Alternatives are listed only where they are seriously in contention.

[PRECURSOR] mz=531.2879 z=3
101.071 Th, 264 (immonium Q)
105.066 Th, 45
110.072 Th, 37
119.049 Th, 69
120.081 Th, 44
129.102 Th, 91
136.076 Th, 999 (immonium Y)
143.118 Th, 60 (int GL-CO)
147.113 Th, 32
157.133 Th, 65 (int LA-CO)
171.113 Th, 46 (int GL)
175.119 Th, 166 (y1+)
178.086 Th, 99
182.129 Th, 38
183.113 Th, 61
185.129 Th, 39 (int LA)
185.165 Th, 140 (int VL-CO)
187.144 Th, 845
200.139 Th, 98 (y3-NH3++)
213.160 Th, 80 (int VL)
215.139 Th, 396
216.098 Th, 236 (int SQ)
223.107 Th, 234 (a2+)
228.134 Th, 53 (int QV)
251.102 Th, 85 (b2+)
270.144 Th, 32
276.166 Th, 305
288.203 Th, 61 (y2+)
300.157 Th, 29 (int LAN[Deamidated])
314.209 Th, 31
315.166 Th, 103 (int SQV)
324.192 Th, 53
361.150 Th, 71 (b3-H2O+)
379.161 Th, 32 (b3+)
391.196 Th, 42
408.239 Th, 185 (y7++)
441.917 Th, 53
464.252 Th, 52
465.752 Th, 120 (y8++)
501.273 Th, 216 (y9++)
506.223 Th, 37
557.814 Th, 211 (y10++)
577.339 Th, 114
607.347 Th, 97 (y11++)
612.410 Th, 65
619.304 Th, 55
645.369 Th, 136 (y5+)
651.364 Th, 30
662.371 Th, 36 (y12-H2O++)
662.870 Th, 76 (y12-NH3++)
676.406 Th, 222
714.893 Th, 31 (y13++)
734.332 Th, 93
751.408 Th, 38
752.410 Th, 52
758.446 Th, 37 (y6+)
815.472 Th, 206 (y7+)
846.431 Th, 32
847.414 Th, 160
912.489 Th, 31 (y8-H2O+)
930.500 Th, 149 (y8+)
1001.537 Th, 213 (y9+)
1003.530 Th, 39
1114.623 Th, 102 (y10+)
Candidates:
  YSQVLAN[Deamidated]GLDNKLR [secure]
Modifications: deamidation on N7; Chemical formula: C69H114N20O23; Matched intensity: 59%; Neutral mass: 1590.842 Da; Order taken from the database: D10-K12

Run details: The biological source of the sample is Homo sapiens. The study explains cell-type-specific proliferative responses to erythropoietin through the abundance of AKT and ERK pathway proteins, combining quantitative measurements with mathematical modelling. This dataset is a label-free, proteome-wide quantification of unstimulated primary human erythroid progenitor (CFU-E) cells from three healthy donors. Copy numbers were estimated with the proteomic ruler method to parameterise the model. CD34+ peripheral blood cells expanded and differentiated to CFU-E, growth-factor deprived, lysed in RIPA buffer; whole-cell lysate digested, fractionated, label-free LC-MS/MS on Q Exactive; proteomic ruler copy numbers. Conditions of this sample: strain: primary erythroid progenitor (CFU-E) cells; material: whole cell lysate; clinical group: healthy donor; treatment: unstimulated, growth factor deprived; method: label-free LC-MS/MS, Q Exactive. Digested with trypsin. The technique used to fragment the peptides was HCD.